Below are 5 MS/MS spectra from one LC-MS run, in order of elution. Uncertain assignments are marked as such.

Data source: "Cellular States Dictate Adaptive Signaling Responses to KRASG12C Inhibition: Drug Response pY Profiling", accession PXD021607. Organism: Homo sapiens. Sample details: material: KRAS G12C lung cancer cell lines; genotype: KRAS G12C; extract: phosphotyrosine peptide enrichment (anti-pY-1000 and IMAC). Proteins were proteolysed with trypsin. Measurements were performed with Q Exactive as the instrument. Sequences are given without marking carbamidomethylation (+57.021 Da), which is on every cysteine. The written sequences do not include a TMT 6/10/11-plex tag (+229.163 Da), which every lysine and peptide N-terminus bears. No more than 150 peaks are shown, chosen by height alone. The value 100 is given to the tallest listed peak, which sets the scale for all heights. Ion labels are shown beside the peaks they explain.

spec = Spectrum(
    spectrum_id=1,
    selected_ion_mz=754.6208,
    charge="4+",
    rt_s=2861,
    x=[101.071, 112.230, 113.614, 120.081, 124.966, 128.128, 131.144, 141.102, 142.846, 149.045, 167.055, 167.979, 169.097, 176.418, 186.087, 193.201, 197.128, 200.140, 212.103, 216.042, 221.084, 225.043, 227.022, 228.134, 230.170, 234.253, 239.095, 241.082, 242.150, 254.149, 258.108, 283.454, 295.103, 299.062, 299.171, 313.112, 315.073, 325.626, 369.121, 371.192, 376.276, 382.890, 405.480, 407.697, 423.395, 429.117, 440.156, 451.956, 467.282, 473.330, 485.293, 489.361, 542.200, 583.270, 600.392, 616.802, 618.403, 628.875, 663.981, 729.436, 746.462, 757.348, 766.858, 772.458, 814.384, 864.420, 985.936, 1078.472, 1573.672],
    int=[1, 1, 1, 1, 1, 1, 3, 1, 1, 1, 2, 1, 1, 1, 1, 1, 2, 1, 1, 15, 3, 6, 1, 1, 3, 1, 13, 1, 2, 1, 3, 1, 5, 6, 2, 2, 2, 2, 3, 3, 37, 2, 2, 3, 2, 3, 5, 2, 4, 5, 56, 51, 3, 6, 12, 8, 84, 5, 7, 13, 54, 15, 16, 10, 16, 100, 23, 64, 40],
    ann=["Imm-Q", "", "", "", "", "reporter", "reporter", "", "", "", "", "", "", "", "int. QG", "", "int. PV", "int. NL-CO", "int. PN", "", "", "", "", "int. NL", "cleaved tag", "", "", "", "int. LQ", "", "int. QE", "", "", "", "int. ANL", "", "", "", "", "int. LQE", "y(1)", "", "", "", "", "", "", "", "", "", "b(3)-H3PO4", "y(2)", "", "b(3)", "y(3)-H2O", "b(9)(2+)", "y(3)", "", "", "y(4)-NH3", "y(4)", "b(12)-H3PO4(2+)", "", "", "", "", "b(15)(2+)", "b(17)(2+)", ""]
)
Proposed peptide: ATT[Phospho]PPNQGRPDS[Phospho]PVYANLQELK as its M+1 isotope
ID confidence: less likely, 25%
Other candidates: ATT[Phospho]PPNQGRPDSPVY[Phospho]ANLQELK as its M+1 isotope, less likely, 25%; AT[Phospho]TPPNQGRPDSPVY[Phospho]AN[Deamidated]LQELK, less likely, 15%; AT[Phospho]TPPNQGRPDS[Phospho]PVYANLQELK as its M+1 isotope, less likely, 10%; anything else, less likely, 25%

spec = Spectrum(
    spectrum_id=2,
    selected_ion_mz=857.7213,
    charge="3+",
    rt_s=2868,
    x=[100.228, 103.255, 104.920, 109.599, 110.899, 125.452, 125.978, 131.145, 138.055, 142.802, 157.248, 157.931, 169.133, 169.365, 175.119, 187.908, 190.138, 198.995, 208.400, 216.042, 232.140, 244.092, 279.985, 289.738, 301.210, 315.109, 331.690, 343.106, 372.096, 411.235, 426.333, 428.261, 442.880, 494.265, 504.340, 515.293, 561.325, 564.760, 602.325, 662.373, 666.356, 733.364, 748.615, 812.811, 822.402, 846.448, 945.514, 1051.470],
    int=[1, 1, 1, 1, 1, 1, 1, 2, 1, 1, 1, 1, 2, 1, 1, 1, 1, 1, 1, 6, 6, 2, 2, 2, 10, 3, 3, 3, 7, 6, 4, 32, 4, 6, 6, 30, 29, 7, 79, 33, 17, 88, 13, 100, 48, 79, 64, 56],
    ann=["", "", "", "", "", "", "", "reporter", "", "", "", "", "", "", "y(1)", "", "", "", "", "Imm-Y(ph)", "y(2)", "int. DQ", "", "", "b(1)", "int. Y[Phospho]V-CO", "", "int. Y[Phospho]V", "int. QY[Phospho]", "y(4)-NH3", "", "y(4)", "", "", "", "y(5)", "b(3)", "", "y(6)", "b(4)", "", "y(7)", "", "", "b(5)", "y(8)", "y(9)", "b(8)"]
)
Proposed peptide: APYTCGGDSDQY[Phospho]VLMSSPVGR as its M+2 isotope
ID confidence: highly likely, 90%
Other candidates: APYTCGGDS[Phospho]DQYVLMSSPVGR as its M+2 isotope, less likely, 5%

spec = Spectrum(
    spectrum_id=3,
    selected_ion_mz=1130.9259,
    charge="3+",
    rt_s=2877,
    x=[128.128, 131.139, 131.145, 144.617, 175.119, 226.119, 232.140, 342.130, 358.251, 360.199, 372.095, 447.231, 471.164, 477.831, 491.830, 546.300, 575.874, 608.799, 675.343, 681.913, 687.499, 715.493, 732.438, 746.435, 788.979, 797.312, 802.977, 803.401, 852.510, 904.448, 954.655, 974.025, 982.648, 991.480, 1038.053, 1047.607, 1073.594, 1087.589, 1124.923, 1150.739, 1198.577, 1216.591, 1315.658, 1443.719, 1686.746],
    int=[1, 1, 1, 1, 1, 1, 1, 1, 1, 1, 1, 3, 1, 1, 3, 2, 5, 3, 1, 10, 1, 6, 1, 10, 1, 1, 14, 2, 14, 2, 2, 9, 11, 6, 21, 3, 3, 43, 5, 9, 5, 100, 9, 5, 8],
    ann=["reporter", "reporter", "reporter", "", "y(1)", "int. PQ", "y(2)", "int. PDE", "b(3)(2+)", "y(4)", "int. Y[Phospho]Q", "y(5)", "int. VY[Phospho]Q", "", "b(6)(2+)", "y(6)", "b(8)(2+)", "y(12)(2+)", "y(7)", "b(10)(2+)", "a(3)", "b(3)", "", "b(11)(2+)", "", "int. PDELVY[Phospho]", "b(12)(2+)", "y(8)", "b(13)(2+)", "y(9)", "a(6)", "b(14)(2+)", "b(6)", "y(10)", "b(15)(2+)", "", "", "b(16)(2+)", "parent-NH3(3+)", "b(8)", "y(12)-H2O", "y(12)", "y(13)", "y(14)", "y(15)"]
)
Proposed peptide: AGKPGLPAPDELVY[Phospho]QVPQSTQEVSGAGR as its M+1 isotope
ID confidence: almost certain, 99%

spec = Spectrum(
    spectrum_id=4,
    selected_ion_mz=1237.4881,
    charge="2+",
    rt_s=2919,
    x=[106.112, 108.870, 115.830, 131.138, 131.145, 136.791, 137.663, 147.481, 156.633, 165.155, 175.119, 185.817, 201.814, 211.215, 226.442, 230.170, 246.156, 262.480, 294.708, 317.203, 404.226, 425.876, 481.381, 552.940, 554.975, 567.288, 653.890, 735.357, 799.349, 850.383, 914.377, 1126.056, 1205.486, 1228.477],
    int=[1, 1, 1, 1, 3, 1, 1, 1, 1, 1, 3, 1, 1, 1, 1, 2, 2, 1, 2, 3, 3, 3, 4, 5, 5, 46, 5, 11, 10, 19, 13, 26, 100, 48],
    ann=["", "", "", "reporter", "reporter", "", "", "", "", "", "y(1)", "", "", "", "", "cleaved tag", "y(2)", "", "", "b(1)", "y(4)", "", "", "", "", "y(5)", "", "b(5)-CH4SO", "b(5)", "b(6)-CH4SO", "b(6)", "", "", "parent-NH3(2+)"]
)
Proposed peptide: SM[Oxidation]GYDDLDY[Phospho]GMMSDYGTAR as its M+1 isotope
ID confidence: highly likely, 85%
Other candidates: anything else, less likely, 15%

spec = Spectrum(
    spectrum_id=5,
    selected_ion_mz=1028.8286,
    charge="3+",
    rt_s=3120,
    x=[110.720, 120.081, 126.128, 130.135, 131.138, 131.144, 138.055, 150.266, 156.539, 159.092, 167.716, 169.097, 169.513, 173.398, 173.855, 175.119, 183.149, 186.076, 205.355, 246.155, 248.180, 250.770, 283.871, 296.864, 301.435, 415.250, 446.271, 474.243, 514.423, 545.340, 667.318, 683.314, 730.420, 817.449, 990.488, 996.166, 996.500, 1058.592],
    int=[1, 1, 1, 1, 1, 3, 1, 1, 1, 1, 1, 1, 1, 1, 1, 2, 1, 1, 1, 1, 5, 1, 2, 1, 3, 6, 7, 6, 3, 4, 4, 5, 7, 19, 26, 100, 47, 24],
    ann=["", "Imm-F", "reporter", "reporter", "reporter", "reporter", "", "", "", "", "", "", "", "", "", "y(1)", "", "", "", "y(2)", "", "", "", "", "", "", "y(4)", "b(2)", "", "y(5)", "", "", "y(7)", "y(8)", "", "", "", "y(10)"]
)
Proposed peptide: EDRPISFY[Phospho]QLGS[Phospho]NQLQSNAVSLAR as its M+2 isotope
ID confidence: about even, 40%
Other candidates: EDRPIS[Phospho]FY[Phospho]QLGSNQLQSNAVSLAR as its M+2 isotope, about even, 40%; EDRPIS[Phospho]FYQLGS[Phospho]NQLQSNAVSLAR as its M+2 isotope, less likely, 5%